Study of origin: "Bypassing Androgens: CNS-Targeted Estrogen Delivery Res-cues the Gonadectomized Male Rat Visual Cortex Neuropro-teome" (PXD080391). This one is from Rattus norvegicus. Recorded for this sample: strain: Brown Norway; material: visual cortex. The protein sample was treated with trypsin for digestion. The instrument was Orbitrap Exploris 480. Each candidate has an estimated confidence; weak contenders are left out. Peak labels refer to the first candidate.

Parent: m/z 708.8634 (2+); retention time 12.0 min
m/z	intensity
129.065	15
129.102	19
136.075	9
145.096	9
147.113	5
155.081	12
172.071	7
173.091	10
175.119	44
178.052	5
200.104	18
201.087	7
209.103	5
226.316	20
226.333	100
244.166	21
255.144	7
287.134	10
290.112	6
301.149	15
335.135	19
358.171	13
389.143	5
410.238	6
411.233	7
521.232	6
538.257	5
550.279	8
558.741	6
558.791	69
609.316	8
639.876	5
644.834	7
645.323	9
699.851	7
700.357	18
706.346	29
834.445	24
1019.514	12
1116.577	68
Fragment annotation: 558.791 = y11²⁺, 1116.577 = y11, 175.119 = y1, 706.346 = y7, 834.445 = y8, 700.357 = precursor-NH3²⁺, 200.104 = b3, 301.149 = b4, 129.065 = b2, 1019.514 = y10, 155.081 = internal-PG, 287.134 = internal-NAT, 173.091 = internal-AT, 145.096 = internal-AT-CO, 609.316 = y12²⁺, 550.279 = y11-NH3²⁺, 644.834 = y13²⁺, 411.233 = internal-PGQK, 699.851 = precursor-H2O²⁺
Candidate: GAATPGQKGTSNATR 0.99
PTMs: none; Theoretical neutral mass: 1415.7117 Da; Observed mass: 1415.712 Da; Residues the ladder does not order: G1-A2, G6-Q7, G9-T14